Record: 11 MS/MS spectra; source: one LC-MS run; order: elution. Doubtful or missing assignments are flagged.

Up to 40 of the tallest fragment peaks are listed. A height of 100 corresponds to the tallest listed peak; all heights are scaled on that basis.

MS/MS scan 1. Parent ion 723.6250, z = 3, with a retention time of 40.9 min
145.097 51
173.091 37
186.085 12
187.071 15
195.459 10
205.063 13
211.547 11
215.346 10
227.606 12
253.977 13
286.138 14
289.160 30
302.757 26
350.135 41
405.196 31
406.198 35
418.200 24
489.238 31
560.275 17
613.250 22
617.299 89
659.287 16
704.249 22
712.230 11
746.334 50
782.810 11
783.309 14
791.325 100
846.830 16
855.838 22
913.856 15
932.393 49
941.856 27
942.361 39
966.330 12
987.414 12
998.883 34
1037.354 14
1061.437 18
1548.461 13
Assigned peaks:
289.16: y3
418.20: y4
489.24: y5
560.28: y6
617.30: y7
746.33: y8
932.39: y10
1061.44: y11
791.33: y17++
855.84: y18++
941.86: y20++
998.88: y21++
173.09: b2
966.33: b10
1037.35: b11
782.81: y17-NH3++
846.83: y18-H2O++
145.10: a2
186.09: internal AN
187.07: internal EG
783.31: y17-NH3++ isotope
942.36: y20++ isotope
Peptide: TANGDEPSGDAAEGEEGAAEGGR with a sodium ion in place of a proton (+21.982 Da); the site is not settled (90%)
Source protein: C2H2-type domain-containing protein (CHLRE_03g152150v5, A8J2L0)

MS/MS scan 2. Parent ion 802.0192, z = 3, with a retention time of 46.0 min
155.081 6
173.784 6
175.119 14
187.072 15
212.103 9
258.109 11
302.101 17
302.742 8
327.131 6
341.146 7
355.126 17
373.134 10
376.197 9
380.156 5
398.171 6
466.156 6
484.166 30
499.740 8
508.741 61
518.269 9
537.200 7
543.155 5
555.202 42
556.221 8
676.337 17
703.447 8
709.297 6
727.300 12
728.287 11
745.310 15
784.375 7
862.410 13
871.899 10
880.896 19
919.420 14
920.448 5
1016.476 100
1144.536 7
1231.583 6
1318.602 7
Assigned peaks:
175.12: y1
376.20: y4
518.27: y6
676.34: y8
862.41: y10
919.42: y11
1016.48: y12
508.74: y12++
1144.54: y14
1318.60: y16
880.90: y21++
499.74: y12-H2O++
871.90: y21-H2O++
355.13: b4-NH3
484.17: b5-NH3
555.20: b6-NH3
155.08: internal PG
187.07: internal AD
212.10: internal PN
258.11: internal GEA
302.10: internal DGE
341.15: internal PGGE
373.13: internal ADGE
398.17: internal PGGEG
Peptide: QADGEAAPNSSGSSGAPGGEGTAAGSGR with an M+1 precursor (65%) / Q[Deamidated]ADGEAAPNSSGSSGAPGGEGTAAGSGR (25%)
Source protein: Aminotransferase class V domain-containing protein (CHLRE_12g499600v5, A0A2K3D3B8)

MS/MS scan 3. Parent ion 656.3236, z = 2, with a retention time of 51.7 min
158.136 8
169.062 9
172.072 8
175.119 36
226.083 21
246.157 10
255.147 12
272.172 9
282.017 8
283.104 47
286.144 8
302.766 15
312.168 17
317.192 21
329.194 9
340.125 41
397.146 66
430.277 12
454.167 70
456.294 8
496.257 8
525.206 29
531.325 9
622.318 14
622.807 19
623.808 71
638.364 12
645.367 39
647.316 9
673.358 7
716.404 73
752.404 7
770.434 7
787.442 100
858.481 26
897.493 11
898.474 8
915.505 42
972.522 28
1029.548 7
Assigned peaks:
175.12: y1
246.16: y2
317.19: y3
430.28: y4
531.33: y5
645.37: y6
716.40: y7
787.44: y8
858.48: y9
915.51: y10
972.52: y11
1029.55: y12
169.06: b2
226.08: b3
283.10: b4
340.13: b5
397.15: b6
454.17: b7
525.21: b8
897.49: y10-H2O
898.47: y10-NH3
647.32: parent-H2O++
172.07: internal GGG
Peptide: AN[Ammonia-loss]GGGGGAAANTIAAR (70%)

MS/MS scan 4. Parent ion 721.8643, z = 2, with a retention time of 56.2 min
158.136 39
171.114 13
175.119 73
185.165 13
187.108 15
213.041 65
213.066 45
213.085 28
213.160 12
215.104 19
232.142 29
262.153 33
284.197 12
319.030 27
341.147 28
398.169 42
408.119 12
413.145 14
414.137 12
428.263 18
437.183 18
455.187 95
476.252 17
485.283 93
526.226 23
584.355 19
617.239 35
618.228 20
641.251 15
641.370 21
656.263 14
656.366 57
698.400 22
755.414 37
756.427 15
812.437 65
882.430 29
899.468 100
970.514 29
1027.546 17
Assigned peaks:
175.12: y1
232.14: y2
428.26: y4
485.28: y5
584.36: y6
641.37: y7
698.40: y8
755.41: y9
812.44: y10
899.47: y11
970.51: y12
1027.55: y13
882.43: y11-NH3
213.09: b2-NH3
341.15: b4-NH3
398.17: b5-NH3
455.19: b6-NH3
526.23: b7-NH3
Peptide: QTGAGGASGGGGVGPVGR with an M+1 precursor (98%)
Formula: C57H96N22O22
Matched intensity: 60%
Cleavages seen: 12 of 17
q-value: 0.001
Source protein: Biogenesis of lysosome-related organelles complex 1 subunit 1 (CHLRE_01g021000v5, A0A2K3E616)

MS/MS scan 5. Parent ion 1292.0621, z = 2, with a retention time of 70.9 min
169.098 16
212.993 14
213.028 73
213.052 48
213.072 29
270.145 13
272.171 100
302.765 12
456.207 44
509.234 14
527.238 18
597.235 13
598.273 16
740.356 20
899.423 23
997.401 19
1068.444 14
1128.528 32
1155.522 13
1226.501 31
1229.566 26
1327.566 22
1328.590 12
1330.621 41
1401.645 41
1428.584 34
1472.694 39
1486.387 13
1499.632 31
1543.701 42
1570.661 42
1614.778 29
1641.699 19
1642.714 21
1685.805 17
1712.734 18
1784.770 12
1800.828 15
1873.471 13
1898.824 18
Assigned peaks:
272.17: y2
597.24: y5
997.40: y11
1068.44: y12
1226.50: y14
1327.57: y15
1428.58: y16
1499.63: y17
1570.66: y18
1641.70: y19
1712.73: y20
1898.82: y22
1155.52: b14
899.42: y11-H3PO4
1128.53: y14-H3PO4
1229.57: y15-H3PO4
1330.62: y16-H3PO4
1401.65: y17-H3PO4
1472.69: y18-H3PO4
1543.70: y19-H3PO4
1614.78: y20-H3PO4
1685.81: y21-H3PO4
1800.83: y22-H3PO4
169.10: internal AP
270.15: internal PAT
456.21: internal PATAD
527.24: internal PATADA
1642.71: y19 isotope
Peptide: GSEAPATADAAAAATTGTAGGASGASAS[Phospho]PR (80%) / GSEAPATADAAAAATTGTAGGASGAS[Phospho]ASPR (5%)
Source protein: FAM192A/Fyv6 N-terminal domain-containing protein (CHLRE_11g477250v5, A0A2K3D8G3)

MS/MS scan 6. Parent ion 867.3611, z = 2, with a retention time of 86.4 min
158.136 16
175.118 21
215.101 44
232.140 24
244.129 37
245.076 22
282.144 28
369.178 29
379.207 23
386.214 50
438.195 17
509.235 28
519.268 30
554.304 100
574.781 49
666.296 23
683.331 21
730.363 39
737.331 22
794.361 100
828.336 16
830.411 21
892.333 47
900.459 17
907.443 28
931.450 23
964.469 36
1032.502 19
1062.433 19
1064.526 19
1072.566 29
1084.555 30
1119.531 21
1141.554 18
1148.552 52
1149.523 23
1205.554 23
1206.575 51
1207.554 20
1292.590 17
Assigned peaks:
175.12: y1
232.14: y2
379.21: y3
892.33: y8
1062.43: y10
215.10: b2
519.27: y5-H3PO4
666.30: y6-H3PO4
737.33: y7-H3PO4
794.36: y8-H3PO4
828.34: y8-CH4SO
907.44: y9-H3PO4
964.47: y10-H3PO4
1148.55: y12-H3PO4
574.78: y12-H3PO4++
1292.59: y14-H3PO4
245.08: internal DE
Peptide: VDESGPSGLGAM[Oxidation]AS[Phospho]FGR (98%)
Formula: C68H109N20O29PS
Matched intensity: 46%
Cleavages seen: 6 of 16
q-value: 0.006
Source protein: Uncharacterized protein (CHLRE_06g301850v5, A0A2K3DR43)

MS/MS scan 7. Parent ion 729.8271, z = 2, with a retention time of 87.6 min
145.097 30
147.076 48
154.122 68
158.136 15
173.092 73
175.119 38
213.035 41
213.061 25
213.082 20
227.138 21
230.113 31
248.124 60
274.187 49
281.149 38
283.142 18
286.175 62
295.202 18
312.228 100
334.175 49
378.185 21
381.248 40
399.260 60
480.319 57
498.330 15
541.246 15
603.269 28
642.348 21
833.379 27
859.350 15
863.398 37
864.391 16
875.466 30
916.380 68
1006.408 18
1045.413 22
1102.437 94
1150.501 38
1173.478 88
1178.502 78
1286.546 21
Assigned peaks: no assignments
Peptide: unidentified

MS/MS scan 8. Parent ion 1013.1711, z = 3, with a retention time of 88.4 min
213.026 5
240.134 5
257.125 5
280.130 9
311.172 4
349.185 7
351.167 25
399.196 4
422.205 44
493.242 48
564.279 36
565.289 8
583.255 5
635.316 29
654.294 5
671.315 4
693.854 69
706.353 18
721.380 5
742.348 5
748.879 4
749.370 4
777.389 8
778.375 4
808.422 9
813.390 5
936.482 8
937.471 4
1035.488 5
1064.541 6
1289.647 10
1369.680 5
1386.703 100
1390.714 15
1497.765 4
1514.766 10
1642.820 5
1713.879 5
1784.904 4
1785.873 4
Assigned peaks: no assignments
Peptide: not identified

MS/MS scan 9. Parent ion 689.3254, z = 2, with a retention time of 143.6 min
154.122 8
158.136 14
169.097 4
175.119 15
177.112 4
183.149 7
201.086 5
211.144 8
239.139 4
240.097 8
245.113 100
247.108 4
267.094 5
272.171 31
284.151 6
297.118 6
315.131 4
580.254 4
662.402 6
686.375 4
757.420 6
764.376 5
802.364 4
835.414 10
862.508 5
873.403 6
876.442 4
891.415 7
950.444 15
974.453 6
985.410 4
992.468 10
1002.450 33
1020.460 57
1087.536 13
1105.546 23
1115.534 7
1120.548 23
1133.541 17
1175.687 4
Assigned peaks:
245.11: y2
580.25: y5
764.38: y7
835.41: y8
950.44: y9
1120.55: y11
315.13: b3
1020.46: b10
1133.54: b11
240.10: b2-H2O
297.12: b3-H2O
1002.45: b10-H2O
1115.53: b11-H2O
992.47: a10
1105.55: a11
183.15: internal IP-CO
211.14: internal IP
Peptide: EQGLDAALAEIPE with a sodium ion in place of a proton (+21.982 Da) (unlocalised) (90%)
Source protein: DOMON domain-containing protein (CHLRE_06g278103v5, A0A2K3DNU6)

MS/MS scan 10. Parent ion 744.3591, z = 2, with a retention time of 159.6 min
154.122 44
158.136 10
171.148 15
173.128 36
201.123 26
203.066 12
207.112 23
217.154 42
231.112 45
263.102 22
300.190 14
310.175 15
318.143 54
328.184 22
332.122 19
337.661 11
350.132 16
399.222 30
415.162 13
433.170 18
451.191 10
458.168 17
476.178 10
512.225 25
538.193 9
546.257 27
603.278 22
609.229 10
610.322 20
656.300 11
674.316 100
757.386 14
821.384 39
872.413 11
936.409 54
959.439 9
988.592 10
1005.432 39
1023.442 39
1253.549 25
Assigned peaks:
217.15: y2
328.18: b2
399.22: b3
546.26: b4
603.28: b5
674.32: b6
337.66: b6++
821.38: b7
936.41: b8
1023.44: b9
512.23: b9++
310.18: b2-H2O
610.32: b6-CH4SO
656.30: b6-H2O
757.39: b7-CH4SO
872.41: b8-CH4SO
959.44: b9-CH4SO
1005.43: b9-H2O
1253.55: b11-H2O
171.15: a1
300.19: a2
173.13: internal TV-CO
201.12: internal TV
203.07: internal DS
263.10: internal FD
332.12: internal FDS-H2O
350.13: internal FDS
Peptide: K[Butyryl]EAM[Oxidation]GAFDSFTVV (85%)
Formula: C67H102N14O22S
Matched intensity: 72%
Cleavages seen: 9 of 12
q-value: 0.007
Source protein: Oxygen-evolving enhancer protein 2, chloroplastic (PSBP, P11471)

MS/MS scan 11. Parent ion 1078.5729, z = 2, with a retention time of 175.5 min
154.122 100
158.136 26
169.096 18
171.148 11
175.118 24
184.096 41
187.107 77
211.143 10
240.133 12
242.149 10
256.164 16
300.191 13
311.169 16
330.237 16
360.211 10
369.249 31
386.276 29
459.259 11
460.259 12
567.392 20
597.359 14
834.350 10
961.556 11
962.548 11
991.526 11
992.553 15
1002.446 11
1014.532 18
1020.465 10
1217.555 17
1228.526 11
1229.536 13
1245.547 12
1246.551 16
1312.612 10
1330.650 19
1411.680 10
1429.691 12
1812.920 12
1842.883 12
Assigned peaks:
187.11: y2
300.19: y3
1217.56: b13
1330.65: b14
1429.69: b15
169.10: y2-H2O
1312.61: b14-H2O
1411.68: b15-H2O
Peptide: VATTSGTGLQN[Deamidated]GELVLQSVLPA (40%) / VATTSGTGLQ[Deamidated]NGELVLQSVLPA (10%)

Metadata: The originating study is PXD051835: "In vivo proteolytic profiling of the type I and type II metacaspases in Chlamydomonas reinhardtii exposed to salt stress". Sample organism: Chlamydomonas reinhardtii. Conditions of this sample: material: cells; extract: N-terminal peptides enriched by strong cation exchange; mix: wild type (light label) and metacaspase mutant (heavy label). Proteolysis was carried out with trypsin. The peptide ions were fragmented by HCD; the mass spectrometer was Q Exactive HF.